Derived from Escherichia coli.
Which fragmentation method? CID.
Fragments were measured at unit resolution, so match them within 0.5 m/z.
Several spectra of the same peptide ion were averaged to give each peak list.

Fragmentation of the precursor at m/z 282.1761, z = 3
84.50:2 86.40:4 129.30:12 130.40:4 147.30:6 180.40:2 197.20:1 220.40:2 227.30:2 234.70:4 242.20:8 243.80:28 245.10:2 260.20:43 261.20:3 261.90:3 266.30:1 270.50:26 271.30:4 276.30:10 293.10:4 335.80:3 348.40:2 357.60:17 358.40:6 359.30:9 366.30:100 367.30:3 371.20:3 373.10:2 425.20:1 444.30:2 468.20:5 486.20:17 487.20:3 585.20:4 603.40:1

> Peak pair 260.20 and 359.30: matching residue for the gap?
Measured gap 99.10 versus residue mass 99.07: a match to valine (V).

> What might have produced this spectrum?
LKEDVLK
Probability correct: 0.99

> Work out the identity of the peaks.
234.70 -> b4-H2O^2 | 243.80 -> b4^2 | 260.20 -> y2 | 276.30 -> prec-H2O^3 | 359.30 -> y3 | 366.30 -> y6^2 | 371.20 -> b3 | 468.20 -> b4-H2O | 486.20 -> b4 | 487.20 -> b4 iso1